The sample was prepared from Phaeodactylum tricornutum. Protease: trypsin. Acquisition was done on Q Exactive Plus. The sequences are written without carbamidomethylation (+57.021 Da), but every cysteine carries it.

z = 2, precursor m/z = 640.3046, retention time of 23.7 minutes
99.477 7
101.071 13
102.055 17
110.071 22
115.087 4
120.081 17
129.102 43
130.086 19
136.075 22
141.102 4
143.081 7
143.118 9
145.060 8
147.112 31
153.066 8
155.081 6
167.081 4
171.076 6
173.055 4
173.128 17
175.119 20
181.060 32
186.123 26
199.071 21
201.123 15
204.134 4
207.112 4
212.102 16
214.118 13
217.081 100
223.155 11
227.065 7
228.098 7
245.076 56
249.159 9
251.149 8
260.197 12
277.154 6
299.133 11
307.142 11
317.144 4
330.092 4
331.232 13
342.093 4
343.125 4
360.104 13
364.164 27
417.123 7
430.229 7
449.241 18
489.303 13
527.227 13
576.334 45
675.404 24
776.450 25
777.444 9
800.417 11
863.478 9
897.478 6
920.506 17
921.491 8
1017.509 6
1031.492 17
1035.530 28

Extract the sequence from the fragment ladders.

For precursor m/z 640.3046 and charge 2+: neutral mass 1278.595 Da.

y series | from C-terminus | start H2O + H+ (19.018):
y1 147.112: +128.094 = K
y2 260.197: +113.085 = L/I
y3 331.232: +71.035 = A
y5 489.303: +158.071 = a gap consistent with A + S, or G + T
y6 576.334: +87.031 = S
y7 675.404: +99.070 = V
y8 776.450: +101.046 = T
y9 863.478: +87.028 = S
y10 920.506: +57.028 = G
y11 1035.530: +115.024 = D
Step from the final y ion to the whole peptide (MH+): 244.07 = a gap consistent with D + E, or M(+15.99) + P

Beginning at a proton (1.007), read the b ions from the N-terminus:
b2 245.076: +244.069 = a gap consistent with D + E, or M(+15.99) + P
b3 360.104: +115.028 = D
b4 417.123: +57.019 = G

Partial sequence: [244.069 Da]DGSTVS[158.071 Da]ALK. L is written for L/I.

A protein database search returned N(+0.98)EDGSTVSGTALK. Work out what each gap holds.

N(+0.98)E weighs 244.070, for the gap of 244.069.
GT weighs 158.069, for the gap of 158.071.
Calculated mass 1278.594 Da; observed 1278.595 Da.

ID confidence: 98%
Annotated peaks: {"E immonium": 102.055, "y1-H2O": 129.102, "y1-NH3": 130.086, "internal GS": 145.060, "y1": 147.112, "internal DG": 173.055, "internal TV-CO": 173.128, "internal TV": 201.123, "a2": 217.081, "b2-H2O": 227.065, "b2": 245.076, "y2": 260.197, "internal SGTA": 317.144, "y3": 331.232, "b3-H2O": 342.093, "b3": 360.104, "b4": 417.123, "y5": 489.303, "y6": 576.334, "y7": 675.404, "y8": 776.450, "y9": 863.478, "y10": 920.506, "y11-H2O": 1017.509, "y11": 1035.530}